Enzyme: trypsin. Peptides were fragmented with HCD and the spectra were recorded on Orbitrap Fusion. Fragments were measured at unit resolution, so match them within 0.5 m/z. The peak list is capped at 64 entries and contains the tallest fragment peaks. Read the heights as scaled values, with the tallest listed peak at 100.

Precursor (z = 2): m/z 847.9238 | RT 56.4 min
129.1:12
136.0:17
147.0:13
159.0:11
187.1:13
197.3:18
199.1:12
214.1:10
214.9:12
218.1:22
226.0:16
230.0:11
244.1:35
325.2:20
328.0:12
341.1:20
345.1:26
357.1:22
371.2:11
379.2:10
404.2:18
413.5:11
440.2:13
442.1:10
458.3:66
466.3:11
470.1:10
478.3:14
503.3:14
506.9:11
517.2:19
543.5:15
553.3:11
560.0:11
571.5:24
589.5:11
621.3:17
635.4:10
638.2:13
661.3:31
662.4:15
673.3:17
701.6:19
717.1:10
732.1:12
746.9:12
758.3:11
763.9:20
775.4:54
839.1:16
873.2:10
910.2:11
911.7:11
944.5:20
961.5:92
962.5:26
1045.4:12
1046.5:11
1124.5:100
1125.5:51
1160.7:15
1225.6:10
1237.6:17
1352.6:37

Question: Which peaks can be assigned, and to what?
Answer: 147.0 y1 +K, 218.1 y2 +A, 404.2 y4 +GE, 517.2 y5 +I, 661.3 y7 +GS, 775.4 y8 +N, 961.5 y9 +W, 1124.5 y10 +Y, 1237.6 y11 +I, 1352.6 y12 +D, 458.3 b4, 129.1 y1-H2O, 944.5 y9-NH3, 325.2 b3-H2O, 440.2 b4-H2O, 553.3 b5-H2O, 187.1 a2, 839.1 precursor-H2O²⁺, 136.0 Imm-Y, 159.0 Imm-W, 662.4 y7 13C, 962.5 y9 13C, 1125.5 y10 13C

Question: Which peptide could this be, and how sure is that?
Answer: LTQDIYWNGSIGEAK
Probability: 0.99